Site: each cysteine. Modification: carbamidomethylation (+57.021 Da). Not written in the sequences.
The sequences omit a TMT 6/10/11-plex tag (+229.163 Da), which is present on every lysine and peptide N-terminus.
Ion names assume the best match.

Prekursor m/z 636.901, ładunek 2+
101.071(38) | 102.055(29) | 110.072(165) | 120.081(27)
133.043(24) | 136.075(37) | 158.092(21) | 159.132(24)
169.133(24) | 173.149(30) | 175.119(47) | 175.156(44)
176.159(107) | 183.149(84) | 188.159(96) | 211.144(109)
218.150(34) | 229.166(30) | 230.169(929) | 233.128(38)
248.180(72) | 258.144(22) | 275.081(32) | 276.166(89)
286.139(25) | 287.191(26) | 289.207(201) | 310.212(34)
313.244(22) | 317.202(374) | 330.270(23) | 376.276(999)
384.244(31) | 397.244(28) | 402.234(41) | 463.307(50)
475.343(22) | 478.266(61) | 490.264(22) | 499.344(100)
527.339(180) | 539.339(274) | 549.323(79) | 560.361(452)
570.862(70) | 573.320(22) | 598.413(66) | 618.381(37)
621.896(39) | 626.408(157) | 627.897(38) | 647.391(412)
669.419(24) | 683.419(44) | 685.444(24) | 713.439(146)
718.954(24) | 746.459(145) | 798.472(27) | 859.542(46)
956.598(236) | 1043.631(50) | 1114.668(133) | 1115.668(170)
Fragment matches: {"183.15": "int(PL-CO)", "211.14": "int(PL)", "230.17": "tag ion", "289.21": "a1", "310.21": "int(PLV)", "317.20": "b1", "376.28": "y1", "397.24": "int(PLVS)", "463.31": "y2", "499.34": "a3", "527.34": "b3", "560.36": "y3", "598.41": "a4", "626.41": "b4", "627.90": "precursor-H2O^2", "647.39": "y4", "685.44": "a5", "713.44": "b5", "746.46": "y5", "859.54": "y6", "956.60": "y7"}
Ranked matches:
- SPLVSPSK 99%
Modified residues: only the fixed ones
Elemental formula: C52[13C]8H103N11[15N]2O16
Calculated monoisotopic mass: 1271.7855 Da
Intensity explained: 68%
Bonds covered: 7 of 7
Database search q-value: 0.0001
Protein match: Beta-adducin (ADD2, P35612)
Position in protein: 613-620
Species: Homo sapiens
Order not fixed by the main ion series: none

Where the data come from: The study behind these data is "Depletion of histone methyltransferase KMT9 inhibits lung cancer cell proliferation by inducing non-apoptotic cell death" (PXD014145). organism=Homo sapiens. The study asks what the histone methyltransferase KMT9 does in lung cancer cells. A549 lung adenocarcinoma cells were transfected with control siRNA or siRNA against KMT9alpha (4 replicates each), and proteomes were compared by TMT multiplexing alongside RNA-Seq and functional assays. The sample: strain: A549; material: cells; time: 3 days after transfection; medium: DMEM with 10% fetal calf serum; mixed conditions: siControl and siKMT9alpha knock-down, 4 replicates each. The digesting enzyme was trypsin. Tandem mass spectra were obtained on Q Exactive by means of HCD fragmentation.